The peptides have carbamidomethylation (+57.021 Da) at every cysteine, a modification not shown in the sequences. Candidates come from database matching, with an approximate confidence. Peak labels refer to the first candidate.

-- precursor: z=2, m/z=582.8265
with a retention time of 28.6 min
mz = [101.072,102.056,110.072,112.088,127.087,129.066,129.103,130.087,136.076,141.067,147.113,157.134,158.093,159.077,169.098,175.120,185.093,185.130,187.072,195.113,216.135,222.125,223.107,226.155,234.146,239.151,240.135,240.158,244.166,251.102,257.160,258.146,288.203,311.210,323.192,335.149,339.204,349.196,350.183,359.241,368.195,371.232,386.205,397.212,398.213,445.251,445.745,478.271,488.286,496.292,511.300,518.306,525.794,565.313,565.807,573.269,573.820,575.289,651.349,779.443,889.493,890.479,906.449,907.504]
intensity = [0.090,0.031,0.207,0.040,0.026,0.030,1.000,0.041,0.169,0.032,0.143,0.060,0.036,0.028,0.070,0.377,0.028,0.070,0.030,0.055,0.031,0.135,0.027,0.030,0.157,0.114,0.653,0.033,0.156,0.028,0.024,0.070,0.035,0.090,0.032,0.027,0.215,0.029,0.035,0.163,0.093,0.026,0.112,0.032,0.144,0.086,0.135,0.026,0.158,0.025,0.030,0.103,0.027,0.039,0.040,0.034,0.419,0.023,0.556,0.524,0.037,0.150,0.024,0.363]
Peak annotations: [(175.120, "y1"), (288.203, "y2"), (359.241, "y3"), (488.286, "y4"), (651.349, "y5"), (779.443, "y6"), (907.504, "y7"), (518.306, "y8 2+"), (258.146, "b2"), (386.205, "b3"), (158.093, "y1-NH3"), (889.493, "y7-H2O"), (890.479, "y7-NH3"), (445.251, "y7-H2O 2+"), (445.745, "y7-NH3 2+"), (240.135, "b2-H2O"), (368.195, "b3-H2O"), (496.292, "b4-H2O"), (102.056, "a1"), (573.820, "p-H2O 2+"), (157.134, "internal AL-CO"), (185.130, "internal AL"), (257.160, "internal KQ"), (101.072, "Q immonium"), (112.088, "R-NH3 immonium"), (136.076, "Y immonium")]
What it could be: {"EKQKYEALR": "99%"}
Share of listed intensity explained: 58%
Protein: Spliceosome-associated protein CWC27 homolog (CWC27, Q6UX04)
Taxon: Homo sapiens
Measured neutral mass: 1163.638 Da

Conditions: The biological material was derived from Homo sapiens. The sample: material: cell line; strain: IOSE397. Cleavage enzyme: trypsin. Frag. method: HCD.